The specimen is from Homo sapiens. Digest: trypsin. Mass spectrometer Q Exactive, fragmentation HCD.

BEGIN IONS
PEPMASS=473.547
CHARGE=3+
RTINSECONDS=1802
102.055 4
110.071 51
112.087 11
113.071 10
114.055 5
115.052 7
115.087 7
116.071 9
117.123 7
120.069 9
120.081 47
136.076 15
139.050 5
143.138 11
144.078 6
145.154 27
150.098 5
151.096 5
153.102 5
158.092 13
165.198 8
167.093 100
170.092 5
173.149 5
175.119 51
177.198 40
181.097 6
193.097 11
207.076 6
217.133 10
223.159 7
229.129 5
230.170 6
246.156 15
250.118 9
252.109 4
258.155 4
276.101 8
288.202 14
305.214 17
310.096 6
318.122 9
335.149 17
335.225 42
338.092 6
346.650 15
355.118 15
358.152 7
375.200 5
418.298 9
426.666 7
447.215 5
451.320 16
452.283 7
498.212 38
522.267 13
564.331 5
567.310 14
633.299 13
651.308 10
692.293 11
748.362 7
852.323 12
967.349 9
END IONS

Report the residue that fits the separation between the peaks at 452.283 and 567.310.
Gap: 115.027 | Match: aspartate (D) | Residue mass: 115.027

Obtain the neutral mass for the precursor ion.
Mass (neutral) 1417.619 Da, computed as (m/z − 1.00728) × 3.

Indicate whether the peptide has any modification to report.
Yes. Mods: a TMTpro tag on the N-terminus, carbamidomethylation on C3, carbamidomethylation on H4 and carbamidomethylation on C6.

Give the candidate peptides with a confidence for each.
(+304.21)-FDC(+57.02)H(+57.02)YC(+57.02)R (0.90)

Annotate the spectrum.
110.071,immonium H
112.087,immonium R-NH3
120.081,immonium F
136.076,immonium Y
158.092,y1-NH3+
175.119,y1+
305.214,tag ion
318.122,y2-NH3+
335.149,y2+
346.650,y4++
426.666,y5++
452.283,b1+
498.212,y3+
567.310,b2+
692.293,y4+
852.323,y5+
967.349,y6+

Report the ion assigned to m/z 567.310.
m/z 567.310, ion b2+, the first 2 residues (FD), charge 1+.

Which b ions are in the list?
b1 and b2.

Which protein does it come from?
Four and a half LIM domains protein 1 (FHL1, Q13642), residues 5 to 11.